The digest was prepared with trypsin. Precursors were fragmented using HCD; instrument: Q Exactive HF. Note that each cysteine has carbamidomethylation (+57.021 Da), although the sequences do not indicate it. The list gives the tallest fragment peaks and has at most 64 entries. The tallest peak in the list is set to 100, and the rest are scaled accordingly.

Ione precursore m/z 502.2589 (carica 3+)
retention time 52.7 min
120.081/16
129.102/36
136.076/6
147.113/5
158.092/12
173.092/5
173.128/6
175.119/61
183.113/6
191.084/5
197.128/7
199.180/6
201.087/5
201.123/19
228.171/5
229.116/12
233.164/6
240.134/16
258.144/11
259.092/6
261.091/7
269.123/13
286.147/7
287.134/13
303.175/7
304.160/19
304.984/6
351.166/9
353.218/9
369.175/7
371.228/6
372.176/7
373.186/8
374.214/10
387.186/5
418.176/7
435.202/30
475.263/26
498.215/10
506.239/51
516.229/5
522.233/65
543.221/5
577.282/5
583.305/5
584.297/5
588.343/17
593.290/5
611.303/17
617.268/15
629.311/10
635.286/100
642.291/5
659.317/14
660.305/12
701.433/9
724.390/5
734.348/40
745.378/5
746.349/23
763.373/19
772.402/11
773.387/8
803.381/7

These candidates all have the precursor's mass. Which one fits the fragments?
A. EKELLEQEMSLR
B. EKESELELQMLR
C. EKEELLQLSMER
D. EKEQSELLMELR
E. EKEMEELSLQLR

Selected: C, EKEELLQLSMER.

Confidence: confident, 99%
Identified fragments: 158.092 y1-NH3 | 175.119 y1 | 240.134 b2-H2O | 258.144 b2 | 286.147 y2-H2O | 287.134 y2-NH3 | 304.160 y2 | 369.175 b3-H2O | 372.176 int. EEL | 373.186 y6-H2O^2+ | 387.186 b3 | 418.176 y3-NH3 | 435.202 y3 | 498.215 b4-H2O | 516.229 b4 | 522.233 y4 | 611.303 b5-H2O | 629.311 b5 | 724.390 b6-H2O | 746.349 y6-NH3 | 763.373 y6